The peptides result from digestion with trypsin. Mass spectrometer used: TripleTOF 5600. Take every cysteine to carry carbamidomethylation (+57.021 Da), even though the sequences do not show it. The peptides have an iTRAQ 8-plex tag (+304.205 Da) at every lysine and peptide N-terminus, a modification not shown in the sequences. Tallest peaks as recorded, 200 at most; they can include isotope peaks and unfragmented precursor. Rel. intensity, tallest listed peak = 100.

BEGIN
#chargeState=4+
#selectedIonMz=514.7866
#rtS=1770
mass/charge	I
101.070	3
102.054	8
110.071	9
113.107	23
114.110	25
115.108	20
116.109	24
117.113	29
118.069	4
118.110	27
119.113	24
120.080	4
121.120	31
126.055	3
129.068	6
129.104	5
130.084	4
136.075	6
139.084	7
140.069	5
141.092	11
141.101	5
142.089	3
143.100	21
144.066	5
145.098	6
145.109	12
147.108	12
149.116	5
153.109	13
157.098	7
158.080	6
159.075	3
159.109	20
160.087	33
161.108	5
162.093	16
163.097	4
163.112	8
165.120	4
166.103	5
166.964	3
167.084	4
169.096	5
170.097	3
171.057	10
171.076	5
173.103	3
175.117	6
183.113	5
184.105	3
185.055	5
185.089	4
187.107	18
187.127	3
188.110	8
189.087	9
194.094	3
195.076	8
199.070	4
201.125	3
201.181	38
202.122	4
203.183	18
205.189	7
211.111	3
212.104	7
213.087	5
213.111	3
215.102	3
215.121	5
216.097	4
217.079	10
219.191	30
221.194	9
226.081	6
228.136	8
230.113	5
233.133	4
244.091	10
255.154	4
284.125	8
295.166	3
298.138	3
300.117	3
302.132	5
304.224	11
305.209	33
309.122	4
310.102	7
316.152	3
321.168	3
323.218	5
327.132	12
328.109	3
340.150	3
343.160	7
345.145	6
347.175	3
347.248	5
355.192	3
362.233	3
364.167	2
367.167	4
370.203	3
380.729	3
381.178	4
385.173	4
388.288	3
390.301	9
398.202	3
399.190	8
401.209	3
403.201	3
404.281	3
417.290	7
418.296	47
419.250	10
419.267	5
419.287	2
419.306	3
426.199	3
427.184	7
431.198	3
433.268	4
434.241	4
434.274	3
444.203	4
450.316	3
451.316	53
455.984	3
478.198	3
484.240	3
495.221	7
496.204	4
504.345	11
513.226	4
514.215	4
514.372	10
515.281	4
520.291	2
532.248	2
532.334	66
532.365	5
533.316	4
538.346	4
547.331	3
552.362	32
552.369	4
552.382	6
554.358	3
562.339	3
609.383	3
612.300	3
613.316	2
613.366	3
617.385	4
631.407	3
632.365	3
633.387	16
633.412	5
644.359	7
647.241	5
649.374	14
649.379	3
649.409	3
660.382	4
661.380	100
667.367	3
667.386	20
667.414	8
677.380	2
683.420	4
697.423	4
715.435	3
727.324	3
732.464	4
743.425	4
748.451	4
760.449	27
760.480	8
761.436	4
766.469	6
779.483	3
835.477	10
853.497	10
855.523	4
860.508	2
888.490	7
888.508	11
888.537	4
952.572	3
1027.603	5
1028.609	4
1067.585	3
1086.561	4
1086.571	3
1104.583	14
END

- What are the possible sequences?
  INEVQTDVSVDTK
P(correct): 99%
Lower-ranked matches: none

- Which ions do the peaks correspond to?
  101.07	immonium Q
102.05	immonium E
113.11	reporter
114.11	reporter
115.11	reporter
116.11	reporter
117.11	reporter
118.11	reporter
119.11	reporter
121.12	reporter
284.13	int. DVS-H2O
298.14	int. TDV-H2O
302.13	int. DVS
316.15	int. TDV
343.16	int. NEV
390.30	a1
418.30	b1
451.32	y1
504.35	a2
532.33	b2
552.37	y2
633.39	a3
644.36	b3-NH3
649.37	y3-H2O
661.38	b3
667.39	y3
743.43	b4-NH3
748.45	y4-H2O
760.45	b4
766.47	y4
835.48	y5-H2O
853.50	y5
860.51	a5
888.51	b5
952.57	y6
1067.59	y7
1086.57	b7-H2O
1104.58	b7